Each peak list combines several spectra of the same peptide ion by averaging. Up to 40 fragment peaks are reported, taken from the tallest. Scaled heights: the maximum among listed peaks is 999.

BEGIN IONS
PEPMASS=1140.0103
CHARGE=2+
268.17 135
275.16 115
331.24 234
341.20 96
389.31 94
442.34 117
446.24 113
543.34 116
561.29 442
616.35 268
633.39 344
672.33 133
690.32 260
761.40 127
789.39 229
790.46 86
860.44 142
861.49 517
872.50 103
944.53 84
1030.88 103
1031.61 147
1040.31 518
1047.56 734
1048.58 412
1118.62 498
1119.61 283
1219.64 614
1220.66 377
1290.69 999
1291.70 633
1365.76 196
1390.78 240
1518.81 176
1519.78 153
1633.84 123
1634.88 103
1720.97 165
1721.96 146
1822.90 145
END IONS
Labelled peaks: 389.31 is y3, 633.39 is y5, 861.49 is y7, 1047.56 is y8, 1118.62 is y9, 1219.64 is y10, 1290.69 is y11, 1518.81 is y13, 1633.84 is y14, 1720.97 is y15, 1040.31 is y18^2, 761.40 is b7, 616.35 is y5-NH3, 872.50 is b8-H2O, 1048.58 is y8 M+1, 1119.61 is y9 M+1, 1220.66 is y10 M+1, 1291.70 is y11 M+1, 1519.78 is y13 M+1, 1634.88 is y14 M+1, 1721.96 is y15 M+1
Candidate sequences:
1. SLPC(cam)TSDEVATAWLDDEDVR, near certain
Mods: carbamidomethylation on C4 | Chemical formula: C95H147N25O38S | Matched intensity: 70% | Backbone bonds with an ion: 11 of 19 | Stretches of unproven order: S1-L2, P3-T5, E8-V9, L14-D15, D16-E17, D18-R20

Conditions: Sample from Zea mays. The experiment used HCD for fragmentation. Fragment m/z values are accurate only to about 0.5.